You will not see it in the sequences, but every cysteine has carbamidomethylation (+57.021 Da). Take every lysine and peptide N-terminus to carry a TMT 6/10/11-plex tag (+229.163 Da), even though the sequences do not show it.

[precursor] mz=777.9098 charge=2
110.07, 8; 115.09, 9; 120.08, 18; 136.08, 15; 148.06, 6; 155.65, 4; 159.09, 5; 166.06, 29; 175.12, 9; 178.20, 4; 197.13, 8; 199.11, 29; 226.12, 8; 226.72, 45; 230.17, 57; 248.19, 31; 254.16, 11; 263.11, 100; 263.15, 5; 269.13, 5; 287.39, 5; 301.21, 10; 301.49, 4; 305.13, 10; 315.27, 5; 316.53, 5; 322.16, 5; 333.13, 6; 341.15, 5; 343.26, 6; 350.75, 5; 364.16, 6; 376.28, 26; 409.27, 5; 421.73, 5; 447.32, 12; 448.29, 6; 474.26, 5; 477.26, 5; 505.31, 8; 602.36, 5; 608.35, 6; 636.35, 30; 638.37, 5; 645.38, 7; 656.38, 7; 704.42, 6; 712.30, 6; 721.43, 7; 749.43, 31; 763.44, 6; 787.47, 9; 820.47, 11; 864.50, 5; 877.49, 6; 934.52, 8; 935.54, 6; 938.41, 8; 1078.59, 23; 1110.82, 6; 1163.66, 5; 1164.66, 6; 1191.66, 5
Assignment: AFGMLAGGSGITPM[Oxidation] (0.99)
Molecular formula: C65[13C]4H112N15[15N]O20S2 | Theoretical neutral mass: 1553.7785 Da | Intensity explained: 53% | Backbone bonds with an ion: 12 of 13 | Precursor neutral mass: 1553.805 Da
Peak labels:
- 120.08: immonium F
- 166.06: y1
- 199.11: y2-CH4SO
- 230.17: intact tag
- 263.11: y2
- 301.21: b1
- 364.16: y3
- 448.29: b2
- 505.31: b3
- 608.35: a4
- 636.35: b4
- 721.43: a5
- 749.43: b5
- 820.47: b6
- 877.49: b7
- 934.52: b8
- 1078.59: b10
- 1163.66: a11
- 1164.66: a11 M+1
- 1191.66: b11

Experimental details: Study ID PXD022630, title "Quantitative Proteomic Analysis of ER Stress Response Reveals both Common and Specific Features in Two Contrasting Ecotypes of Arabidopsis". Source organism: Arabidopsis thaliana. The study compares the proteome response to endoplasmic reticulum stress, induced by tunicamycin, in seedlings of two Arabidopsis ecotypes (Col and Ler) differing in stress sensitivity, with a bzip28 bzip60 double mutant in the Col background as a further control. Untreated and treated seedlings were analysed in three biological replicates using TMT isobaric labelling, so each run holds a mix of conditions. Whole 9-day-old seedlings treated 12 h with 5 µg/mL tunicamycin or untreated; urea lysis, TCA precipitation, trypsin digestion, TMT labelling, high-pH reverse-phase fractionation, nanoLC-MS/MS on Q Exactive Plus. Experimental condition: material: whole seedlings. enzyme=trypsin. Fragmentation type: HCD.